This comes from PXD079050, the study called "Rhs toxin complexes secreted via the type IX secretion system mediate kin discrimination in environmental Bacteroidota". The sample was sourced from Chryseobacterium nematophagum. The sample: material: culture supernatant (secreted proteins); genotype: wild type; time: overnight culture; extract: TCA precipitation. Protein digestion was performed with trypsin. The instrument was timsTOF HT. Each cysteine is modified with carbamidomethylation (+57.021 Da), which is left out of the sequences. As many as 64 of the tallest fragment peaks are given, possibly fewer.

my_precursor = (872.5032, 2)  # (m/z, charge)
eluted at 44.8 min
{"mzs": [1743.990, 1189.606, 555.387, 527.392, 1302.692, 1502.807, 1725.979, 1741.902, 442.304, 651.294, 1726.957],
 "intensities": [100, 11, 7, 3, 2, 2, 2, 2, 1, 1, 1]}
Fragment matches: {"442.304": "b4", "527.392": "a5", "555.387": "b5", "651.294": "y6", "1189.606": "y11", "1302.692": "y12", "1502.807": "y14", "1743.990": "p"}
Sequences that fit:
1) KISILPSLQLSQDSSK [90%]
Formula: C76H134N20O26
Monoisotopic mass: 1742.9778 Da
Cleavages seen: 4 of 15
Cleavage: one end was not made by the enzyme